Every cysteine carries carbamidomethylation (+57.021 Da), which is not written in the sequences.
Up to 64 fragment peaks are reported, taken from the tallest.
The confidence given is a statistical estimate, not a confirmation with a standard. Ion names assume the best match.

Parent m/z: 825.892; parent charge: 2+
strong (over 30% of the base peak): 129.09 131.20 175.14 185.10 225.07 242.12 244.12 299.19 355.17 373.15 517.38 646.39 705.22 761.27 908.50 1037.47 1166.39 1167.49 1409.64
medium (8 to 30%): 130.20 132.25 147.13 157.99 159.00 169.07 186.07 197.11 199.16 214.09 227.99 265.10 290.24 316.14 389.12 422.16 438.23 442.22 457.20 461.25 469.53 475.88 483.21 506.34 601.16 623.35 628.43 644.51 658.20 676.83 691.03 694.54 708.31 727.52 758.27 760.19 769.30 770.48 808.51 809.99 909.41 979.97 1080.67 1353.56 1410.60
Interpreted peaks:
175.14	y1 +R
290.24	y2 +D
389.12	y3 +V
517.38	y4 +K
646.39	y5 +E
761.27	y6 +D
908.50	y7 +F
1037.47	y8 +E
1166.39	y9 +E
676.83	y10 2+ +W
1409.64	y11 +G
705.22	y11 2+
769.30	y12 2+ +Q
242.12	b2 +LQ
299.19	b3 +G
628.43	y5-H2O
225.07	b2-NH3
214.09	a2
457.20	a4
159.00	imm W
909.41	y7 13C
1167.49	y9 13C
1410.60	y11 13C
Possible peptides:
- LQGWEEFDEKVDR - 0.99
Chemical formula: C73H107N19O25
Explained intensity: 52%
Cleavages seen: 12 of 12
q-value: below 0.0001
Protein: Cyclopropane-fatty-acyl-phospholipid synthase 1 (MSMEG_1350, A0QS49)
Location: 119-131
Order not shown by the fragments: none

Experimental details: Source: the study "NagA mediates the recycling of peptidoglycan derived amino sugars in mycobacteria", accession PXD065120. Species sampled: Mycolicibacterium smegmatis. The peptides come from proteins digested with trypsin. Acquisition instrument: Orbitrap Fusion. Fragments were measured at unit resolution, so match them within 0.5 m/z.